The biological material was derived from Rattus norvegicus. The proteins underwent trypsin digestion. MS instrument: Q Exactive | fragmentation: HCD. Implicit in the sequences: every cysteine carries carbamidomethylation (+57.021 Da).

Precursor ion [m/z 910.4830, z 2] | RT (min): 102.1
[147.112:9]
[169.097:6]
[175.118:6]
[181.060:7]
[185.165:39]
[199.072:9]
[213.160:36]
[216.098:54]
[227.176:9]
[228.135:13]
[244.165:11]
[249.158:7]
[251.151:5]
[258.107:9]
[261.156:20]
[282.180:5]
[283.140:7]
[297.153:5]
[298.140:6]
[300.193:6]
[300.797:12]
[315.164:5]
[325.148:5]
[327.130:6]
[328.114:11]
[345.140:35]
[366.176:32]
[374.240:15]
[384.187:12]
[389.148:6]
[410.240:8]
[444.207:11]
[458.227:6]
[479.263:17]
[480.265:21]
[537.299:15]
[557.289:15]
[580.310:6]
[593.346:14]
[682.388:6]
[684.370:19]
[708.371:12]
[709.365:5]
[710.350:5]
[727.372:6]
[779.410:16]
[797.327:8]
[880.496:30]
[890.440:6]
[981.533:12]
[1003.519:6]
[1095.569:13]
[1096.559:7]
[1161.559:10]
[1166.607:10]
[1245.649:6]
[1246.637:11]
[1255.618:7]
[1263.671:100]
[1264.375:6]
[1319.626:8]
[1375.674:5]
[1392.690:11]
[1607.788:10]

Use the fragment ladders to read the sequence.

The precursor at m/z 910.4830, charge 2+, has a neutral mass of 1818.951 Da.

Take water plus a proton (19.018) as the start and read the y series from the C-terminus:
y1 147.112: +128.094 = K
y2 261.156: +114.044 = N
y3 374.240: +113.084 = L/I
y4 537.299: +163.059 = Y
y5 684.370: +147.071 = F
y7 880.496: +196.126 = perhaps P + V (order unknown)
y8 981.533: +101.037 = T
y9 1095.569: +114.036 = N
y10 1166.607: +71.038 = A
y11 1263.671: +97.064 = P
y(n) 1607.788: +344.117 = unidentified residues
From: last y ion; to: whole peptide (MH+); difference: 212.17 = perhaps L/I + V (order unknown)

b series, read from the N-terminus, beginning at a proton (1.007):
b2 213.160: +212.153 = perhaps L/I + V (order unknown)
b3 300.193: +87.033 = S
b5 557.289: +257.096 = perhaps C(+57.02) + P, or E + Q (order unknown)

These steps get as far as [212.153 Da]S[257.096 Da]PANT[196.126 Da]FYLNK, leaving the gaps open. Mass does not tell L from I, so L stands for either.

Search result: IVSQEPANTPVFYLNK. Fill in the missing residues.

- IV: calculated 212.152, observed 212.153
- QE: calculated 257.101, observed 257.096
- PV: calculated 196.121, observed 196.126
The whole peptide comes to 1818.952 Da, against 1818.951 measured.

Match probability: 99%
Ion assignments:
m/z 1263.671: y(11)
m/z 216.098: int SQ
m/z 185.165: a(2)
m/z 213.160: b(2)
m/z 345.140: int SQE
m/z 880.496: y(7)
m/z 261.156: y(2)
m/z 684.370: y(5)
m/z 557.289: b(5)
m/z 537.299: y(4)
m/z 374.240: y(3)
m/z 228.135: int LN
m/z 1095.569: y(9)
m/z 384.187: int PANT
m/z 981.533: y(8)
m/z 444.207: int VSQE
m/z 1246.637: y(11)-NH3
m/z 1392.690: y(12)
m/z 1166.607: y(10)
m/z 1607.788: y(14)
m/z 147.112: y(1)
m/z 258.107: int QE
m/z 410.240: b(4)-H2O
m/z 283.140: int PAN
m/z 298.140: int EPA
m/z 580.310: int PANTPV
m/z 300.193: b(3)
m/z 327.130: int SQE-H2O
m/z 169.097: int PA
m/z 1245.649: y(11)-H2O
m/z 297.153: int VSQ-H2O
m/z 1375.674: y(12)-NH3
m/z 315.164: int VSQ
m/z 282.180: b(3)-H2O